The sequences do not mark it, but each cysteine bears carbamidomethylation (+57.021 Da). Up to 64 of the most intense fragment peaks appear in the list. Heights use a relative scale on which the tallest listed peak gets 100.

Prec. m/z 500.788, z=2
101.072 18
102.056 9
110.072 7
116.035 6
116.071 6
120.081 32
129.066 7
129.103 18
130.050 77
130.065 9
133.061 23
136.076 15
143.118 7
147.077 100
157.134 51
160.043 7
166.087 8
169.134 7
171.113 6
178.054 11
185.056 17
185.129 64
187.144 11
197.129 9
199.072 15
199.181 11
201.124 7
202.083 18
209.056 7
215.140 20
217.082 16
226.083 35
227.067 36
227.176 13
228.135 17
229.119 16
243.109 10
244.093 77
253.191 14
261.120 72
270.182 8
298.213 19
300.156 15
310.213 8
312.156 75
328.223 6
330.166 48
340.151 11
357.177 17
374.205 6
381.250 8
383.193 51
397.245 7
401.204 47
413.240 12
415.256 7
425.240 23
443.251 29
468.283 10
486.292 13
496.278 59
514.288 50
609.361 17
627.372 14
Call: IAIDTIINQ
Est. probability: 99%
Formula: C44H77N11O15
Calculated mass: 999.5601 Da
Intensity explained: 71%
Precursor neutral mass: 999.561 Da
Peptide ends: one end was not made by the enzyme
Matched peaks:
101.072 18 imm. Q
102.056 9 unassigned
110.072 7 unassigned
116.035 6 unassigned
116.071 6 unassigned
120.081 32 unassigned
129.066 7 y1-H2O
129.103 18 unassigned
130.050 77 y1-NH3
130.065 9 unassigned
133.061 23 unassigned
136.076 15 unassigned
143.118 7 unassigned
147.077 100 y1
157.134 51 a2
160.043 7 unassigned
166.087 8 unassigned
169.134 7 unassigned
171.113 6 unassigned
178.054 11 unassigned
185.056 17 unassigned
185.129 64 b2
187.144 11 int TI-CO
197.129 9 int TI-H2O
199.072 15 int DT-H2O
199.181 11 int II-CO
201.124 7 int ID-CO
202.083 18 unassigned
209.056 7 unassigned
215.140 20 int TI
217.082 16 int DT
226.083 35 unassigned
227.067 36 unassigned
227.176 13 int II
228.135 17 int IN
229.119 16 int ID
243.109 10 y2-H2O
244.093 77 y2-NH3
253.191 14 unassigned
261.120 72 y2
270.182 8 unassigned
298.213 19 b3
300.156 15 int AID
310.213 8 int TII-H2O
312.156 75 int IDT-H2O
328.223 6 int TII
330.166 48 int IDT
340.151 11 unassigned
357.177 17 y3-NH3
374.205 6 y3
381.250 8 unassigned
383.193 51 unassigned
397.245 7 unassigned
401.204 47 int AIDT
413.240 12 b4
415.256 7 unassigned
425.240 23 unassigned
443.251 29 int IDTI
468.283 10 unassigned
486.292 13 a5
496.278 59 b5-H2O
514.288 50 b5
609.361 17 b6-H2O
627.372 14 b6

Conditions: Source species: Macrostomum lignano. Sample details: strain: DV1; material: tail tissue; extract: deglycosylated. Protein digestion was performed with Lys-N. MS/MS on Q Exactive, fragmentation by HCD.